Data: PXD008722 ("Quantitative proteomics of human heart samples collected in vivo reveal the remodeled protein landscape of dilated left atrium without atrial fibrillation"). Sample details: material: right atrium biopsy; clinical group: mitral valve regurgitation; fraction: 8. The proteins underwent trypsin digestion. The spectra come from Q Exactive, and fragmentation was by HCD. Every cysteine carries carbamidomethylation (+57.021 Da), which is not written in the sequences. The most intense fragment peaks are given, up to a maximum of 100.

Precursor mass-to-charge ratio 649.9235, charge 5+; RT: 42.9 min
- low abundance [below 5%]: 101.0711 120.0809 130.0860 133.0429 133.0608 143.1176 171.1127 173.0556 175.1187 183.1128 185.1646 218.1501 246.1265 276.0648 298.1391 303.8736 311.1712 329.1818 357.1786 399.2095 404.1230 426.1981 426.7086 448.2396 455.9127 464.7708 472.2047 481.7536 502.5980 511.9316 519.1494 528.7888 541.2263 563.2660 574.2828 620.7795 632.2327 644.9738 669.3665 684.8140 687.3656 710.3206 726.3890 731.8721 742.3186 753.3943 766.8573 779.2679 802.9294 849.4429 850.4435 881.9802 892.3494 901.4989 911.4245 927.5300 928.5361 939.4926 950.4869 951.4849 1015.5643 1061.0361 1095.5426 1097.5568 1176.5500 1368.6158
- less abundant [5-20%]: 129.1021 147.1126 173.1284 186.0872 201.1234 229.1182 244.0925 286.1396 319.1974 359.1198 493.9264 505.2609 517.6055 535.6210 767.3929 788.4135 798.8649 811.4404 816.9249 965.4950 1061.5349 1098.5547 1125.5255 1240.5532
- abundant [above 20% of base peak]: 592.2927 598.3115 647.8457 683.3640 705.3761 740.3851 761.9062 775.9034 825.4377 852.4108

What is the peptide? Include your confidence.
KPRPTRAEGSDVANAVLDGADCIM(+15.99)LSGETAK
Est. probability: 0.99

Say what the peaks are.
775.9034  b15++
740.3851  b14++
825.4377  b16++
683.3640  b13++
852.4108  y8
592.2927  y6
647.8457  b12++
705.3761  y7
598.3115  b11++
505.2609  y5
517.6055  b15+++
788.4135  y8-CH4SO
493.9264  b14+++
965.4950  y9
319.1974  y3
201.1234  y2-NH3
1240.5532  y11
1125.5255  y10
129.1021  y1-H2O
244.0925  DGA internal
798.8649  y15++
1061.5349  y10-CH4SO
286.1396  DVA internal
816.9249  b16-NH3++
767.3929  b15-NH3++
186.0872  AN internal
147.1126  y1
229.1182  LD internal
359.1198  DGAD internal
901.4989  y9-CH4SO
881.9802  b17++
171.1127  VA internal
218.1501  y2
173.0556  DG internal
133.0429  Imm-C(cam)
1176.5500  y11-CH4SO
276.0648  DC internal
143.1176  VA-CO internal
455.9127  b13+++
742.3186  y14++
399.2095  b11+++
563.2660  y10++
731.8721  b14-NH3++
1368.6158  y13
710.3206  y14-CH4SO++
130.0860  y1-NH3
684.8140  y13++
357.1786  LDGA internal
1061.0361  b21++
426.7086  y8++
620.7795  y11++
939.4926  b18++
687.3656  y7-H2O
448.2396  y4
404.1230  GADC internal
574.2828  y6-H2O

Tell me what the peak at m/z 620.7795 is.
The peak at m/z 620.7795 is y11++: the last 11 residues (DCIMLSGETAK), charge 2+.

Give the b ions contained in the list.
b11, b12, b13, b14, b15, b16, b17, b18 and b21.